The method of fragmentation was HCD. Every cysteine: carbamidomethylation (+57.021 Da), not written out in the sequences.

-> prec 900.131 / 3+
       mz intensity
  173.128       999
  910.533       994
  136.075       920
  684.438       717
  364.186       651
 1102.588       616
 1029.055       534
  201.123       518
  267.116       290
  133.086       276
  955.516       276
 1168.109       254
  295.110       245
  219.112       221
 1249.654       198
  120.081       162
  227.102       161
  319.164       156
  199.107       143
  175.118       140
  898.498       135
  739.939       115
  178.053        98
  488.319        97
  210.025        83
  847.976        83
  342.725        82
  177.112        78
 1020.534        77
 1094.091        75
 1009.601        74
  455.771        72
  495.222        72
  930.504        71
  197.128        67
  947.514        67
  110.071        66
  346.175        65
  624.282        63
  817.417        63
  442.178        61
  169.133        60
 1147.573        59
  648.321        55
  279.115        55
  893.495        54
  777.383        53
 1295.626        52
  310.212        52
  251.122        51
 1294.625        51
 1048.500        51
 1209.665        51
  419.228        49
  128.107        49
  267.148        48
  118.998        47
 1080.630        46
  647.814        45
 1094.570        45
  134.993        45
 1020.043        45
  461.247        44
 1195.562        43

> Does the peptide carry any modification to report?
Negative.

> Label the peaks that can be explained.
175.118 [y1], 488.319 [y4], 684.438 [y6], 342.725 [y6^2], 910.533 [y8], 455.771 [y8^2], 1009.601 [y9], 1080.630 [y10], 739.939 [y13^2], 847.976 [y15^2], 898.498 [y16^2], 955.516 [y17^2], 1029.055 [y18^2], 1102.588 [y19^2], 1168.109 [y20^2], 201.123 [b2], 364.186 [b3], 495.222 [b4], 1020.043 [y18-H2O^2], 1020.534 [y18-NH3^2], 346.175 [b3-H2O], 624.282 [b5-H2O], 173.128 [a2], 169.133 [int(VP-CO)], 197.128 [int(VP)], 199.107 [int(PE-CO)], 227.102 [int(PE)], 251.122 [int(MF-CO)], 267.116 [int(YM-CO)], 279.115 [int(MF)], 295.110 [int(YM)], 310.212 [int(PVL)], 442.178 [int(YMF)], 120.081 [immonium F], 136.075 [immonium Y]

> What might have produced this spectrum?
SIYMFFNTSELREAVPEPVLLSR
Estimated probability: 0.99

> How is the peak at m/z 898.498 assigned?
The peak at m/z 898.498 belongs to y16^2, i.e. the last 16 residues (TSELREAVPEPVLLSR), charge 2+.

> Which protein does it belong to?
Transforming growth factor beta-1 proprotein (TGFB1, P01137), residues 130 to 152.